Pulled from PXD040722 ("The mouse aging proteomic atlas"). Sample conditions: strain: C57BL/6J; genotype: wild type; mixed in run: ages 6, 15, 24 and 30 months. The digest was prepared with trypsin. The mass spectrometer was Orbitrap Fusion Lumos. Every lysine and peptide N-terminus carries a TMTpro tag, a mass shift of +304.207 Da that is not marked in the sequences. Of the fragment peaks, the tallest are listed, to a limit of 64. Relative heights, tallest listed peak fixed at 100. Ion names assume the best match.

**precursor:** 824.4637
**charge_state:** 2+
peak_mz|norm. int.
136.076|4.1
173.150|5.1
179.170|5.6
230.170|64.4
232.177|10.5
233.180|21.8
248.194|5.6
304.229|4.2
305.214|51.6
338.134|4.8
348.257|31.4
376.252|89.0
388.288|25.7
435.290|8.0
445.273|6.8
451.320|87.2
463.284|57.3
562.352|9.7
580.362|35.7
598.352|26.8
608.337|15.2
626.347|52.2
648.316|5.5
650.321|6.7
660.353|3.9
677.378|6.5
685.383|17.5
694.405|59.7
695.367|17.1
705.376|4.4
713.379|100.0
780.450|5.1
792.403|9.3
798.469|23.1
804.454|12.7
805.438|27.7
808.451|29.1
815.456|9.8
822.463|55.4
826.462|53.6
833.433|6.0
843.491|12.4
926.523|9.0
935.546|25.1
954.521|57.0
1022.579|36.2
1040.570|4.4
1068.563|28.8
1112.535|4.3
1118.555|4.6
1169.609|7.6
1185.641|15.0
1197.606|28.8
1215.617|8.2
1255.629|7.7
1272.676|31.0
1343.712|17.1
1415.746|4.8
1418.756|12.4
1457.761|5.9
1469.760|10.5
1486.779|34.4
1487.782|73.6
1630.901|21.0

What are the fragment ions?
{"y1 +K": 451.320, "y2 +E": 580.362, "y3 +N": 694.405, "y4 +Q": 822.463, "y5 +I": 935.546, "y6 +S": 1022.579, "y7 +Y": 1185.641, "y8 +S": 1272.676, "b1 +A": 376.252, "b2 +S": 463.284, "b3 +Y": 626.347, "b4 +S": 713.379, "b5 +I": 826.462, "b6 +Q": 954.521, "b7 +N": 1068.563, "b8 +E": 1197.606, "y2-18": 562.352, "y3-17": 677.378, "y4-18": 804.454, "y4-17": 805.438, "b2-18": 445.273, "b3-18": 608.337, "b4-18": 695.367, "b5-18": 808.451, "a1": 348.257, "a2": 435.290, "a3": 598.352, "a4": 685.383, "a5": 798.469, "a6": 926.523, "a7": 1040.570, "a8": 1169.609, "precursor-18^2": 815.456, "internal SYS": 338.134, "imm(Y)": 136.076, "whole tag": 305.214}

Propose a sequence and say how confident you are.
1. ASYSIQNEK (0.99)

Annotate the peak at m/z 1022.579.
The ion y6 gives the peak at m/z 1022.579; it corresponds to the last 6 residues (SIQNEK), charge 1+.

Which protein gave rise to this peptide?
Phospholipid scramblase 4 (Plscr4, P58196), residues 227 to 235.